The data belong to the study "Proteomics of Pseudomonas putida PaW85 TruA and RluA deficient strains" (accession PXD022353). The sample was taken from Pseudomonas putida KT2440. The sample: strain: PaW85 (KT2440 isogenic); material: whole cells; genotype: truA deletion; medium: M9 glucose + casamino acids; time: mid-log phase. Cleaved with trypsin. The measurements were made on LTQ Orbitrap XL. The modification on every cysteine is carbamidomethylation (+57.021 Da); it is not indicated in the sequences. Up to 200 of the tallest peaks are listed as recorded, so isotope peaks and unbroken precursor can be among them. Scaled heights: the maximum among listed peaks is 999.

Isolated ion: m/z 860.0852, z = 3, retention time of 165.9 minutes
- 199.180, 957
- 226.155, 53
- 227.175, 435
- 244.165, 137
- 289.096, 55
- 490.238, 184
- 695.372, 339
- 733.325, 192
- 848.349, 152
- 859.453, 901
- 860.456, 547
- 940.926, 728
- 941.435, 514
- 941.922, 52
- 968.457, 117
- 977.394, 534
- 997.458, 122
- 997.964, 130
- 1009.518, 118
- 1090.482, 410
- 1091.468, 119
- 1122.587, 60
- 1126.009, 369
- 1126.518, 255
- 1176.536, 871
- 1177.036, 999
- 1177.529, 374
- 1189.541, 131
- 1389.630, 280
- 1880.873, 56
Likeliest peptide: LLTGAELPEHQAEVIEDQDWER, probability 55%; alternatively LLTADALPEHQAEVIEDQDWER, probability 35%
Another sequence also explains some of the peaks.
Peak assignments for the leading candidate: y3 490.238, y5 733.325, y6 848.349, y7 977.394, y8 1090.482, y9 1189.541, y11 1389.630, y15 1880.873, y15(2+) 940.926, y16(2+) 997.458, y19(2+) 1126.009, y20(2+) 1176.536, b2 227.175, a2 199.180, y15(2+) M+1 941.435, y16(2+) M+1 997.964, y19(2+) M+1 1126.518, y20(2+) M+1 1177.036, y20(2+) M+2 1177.529